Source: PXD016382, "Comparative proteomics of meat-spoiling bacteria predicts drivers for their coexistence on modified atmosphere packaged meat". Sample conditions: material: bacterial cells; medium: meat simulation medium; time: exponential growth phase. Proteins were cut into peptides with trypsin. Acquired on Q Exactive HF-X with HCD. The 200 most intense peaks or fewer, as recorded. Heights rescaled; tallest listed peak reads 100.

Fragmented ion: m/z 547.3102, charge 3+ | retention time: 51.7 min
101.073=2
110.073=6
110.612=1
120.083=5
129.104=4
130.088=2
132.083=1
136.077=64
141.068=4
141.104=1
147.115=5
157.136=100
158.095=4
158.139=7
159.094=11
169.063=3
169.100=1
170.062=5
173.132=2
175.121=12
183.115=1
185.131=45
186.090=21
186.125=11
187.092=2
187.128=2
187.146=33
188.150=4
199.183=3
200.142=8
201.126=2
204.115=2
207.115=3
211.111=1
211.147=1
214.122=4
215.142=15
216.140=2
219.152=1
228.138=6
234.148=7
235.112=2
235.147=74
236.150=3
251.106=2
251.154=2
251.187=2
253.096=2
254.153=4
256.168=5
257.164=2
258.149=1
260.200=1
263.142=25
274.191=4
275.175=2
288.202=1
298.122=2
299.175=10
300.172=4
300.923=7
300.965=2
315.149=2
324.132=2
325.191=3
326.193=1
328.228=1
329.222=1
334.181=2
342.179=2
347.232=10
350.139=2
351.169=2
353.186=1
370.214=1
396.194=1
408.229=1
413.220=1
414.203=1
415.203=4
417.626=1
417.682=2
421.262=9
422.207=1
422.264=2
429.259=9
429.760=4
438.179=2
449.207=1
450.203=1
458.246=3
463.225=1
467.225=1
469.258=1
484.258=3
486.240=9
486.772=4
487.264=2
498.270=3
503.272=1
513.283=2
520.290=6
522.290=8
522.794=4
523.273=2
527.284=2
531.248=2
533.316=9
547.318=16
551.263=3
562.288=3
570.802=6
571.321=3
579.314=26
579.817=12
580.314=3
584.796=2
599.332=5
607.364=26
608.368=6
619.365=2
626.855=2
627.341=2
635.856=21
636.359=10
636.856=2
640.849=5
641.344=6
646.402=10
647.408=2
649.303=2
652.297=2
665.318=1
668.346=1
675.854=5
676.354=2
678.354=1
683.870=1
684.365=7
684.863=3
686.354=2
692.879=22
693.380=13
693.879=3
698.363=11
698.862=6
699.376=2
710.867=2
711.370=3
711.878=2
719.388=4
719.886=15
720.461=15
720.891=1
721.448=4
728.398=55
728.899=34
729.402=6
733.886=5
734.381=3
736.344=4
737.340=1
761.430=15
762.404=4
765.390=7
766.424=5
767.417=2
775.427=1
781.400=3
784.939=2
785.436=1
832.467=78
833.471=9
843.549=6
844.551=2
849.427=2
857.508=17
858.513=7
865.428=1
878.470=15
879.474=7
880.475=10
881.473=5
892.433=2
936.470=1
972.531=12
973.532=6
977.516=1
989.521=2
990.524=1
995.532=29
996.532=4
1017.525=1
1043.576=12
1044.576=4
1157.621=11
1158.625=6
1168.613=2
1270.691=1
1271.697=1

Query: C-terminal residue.
Arginine, i.e. R.

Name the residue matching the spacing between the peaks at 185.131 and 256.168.
The residue matching the gap of 71.037 is alanine (A), residue mass 71.037.

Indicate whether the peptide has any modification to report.
No, nothing to report.

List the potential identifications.
  ALANLNADHLSVFVR | 99%

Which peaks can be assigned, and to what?
157.136 (a2), 728.398 (y13++), 185.131 (b2), 728.899 (y13++ isotope), 579.314 (y10++), 607.364 (y5), 692.879 (y12++), 186.090 (internal AN), 635.856 (y11++), 857.508 (y7), 719.886 (y13-NH3++), 693.380 (y12++ isotope), 175.121 (y1), 972.531 (y8), 1043.576 (y9), 579.817 (y10++ isotope), 1157.621 (y10), 636.359 (y11++ isotope), 299.175 (internal LAN), 421.262 (y3), 429.259 (y7++), 200.142 (internal NL-CO), 522.290 (y9++), 684.365 (y12-NH3++), 158.139 (a2 isotope), 858.513 (y7 isotope), 608.368 (y5 isotope), 729.402 (y13++ 2nd isotope), 973.532 (y8 isotope), 570.802 (y10-NH3++), 1158.625 (y10 isotope), 110.073 (Imm-H), 228.138 (internal NL), 120.083 (Imm-F), 256.168 (b3), 1044.576 (y9 isotope), 486.772 (y8++), 719.388 (y13-H2O++), 429.760 (y7++ isotope), 274.191 (y2), 158.095 (y1-NH3), 522.794 (y9++ isotope), 693.879 (y12++ 2nd isotope), 684.863 (y12-NH3++ isotope), 580.314 (y10++ 2nd isotope), 626.855 (y11-H2O++), 784.939 (y14++), 257.164 (y2-NH3), 187.092 (internal AN isotope), 636.856 (y11++ 2nd isotope), 201.126 (internal LS), 513.283 (y9-H2O++), 422.264 (y3 isotope), 342.179 (internal NLN), 251.154 (internal HL), 438.179 (internal NADH), 627.341 (y11-NH3++), 324.132 (internal ADH), 173.132 (internal LS-CO), 253.096 (internal DH), 370.214 (b4), 414.203 (internal LNAD), 353.186 (b4-NH3), 683.870 (b13++), 413.220 (internal ANLN), 785.436 (y14++ isotope), 183.115 (internal LS-H2O)
Another precursor seems to contribute: VYADLWLSK, 2+, precursor 547.81. Ions: 147.115 (y1), 234.148 (y2), 263.142 (b2), 334.181 (b3), 347.232 (y3), 449.207 (b4), 533.316 (y4), 646.402 (y5), 761.430 (y6), 832.467 (y7), 995.532 (y8)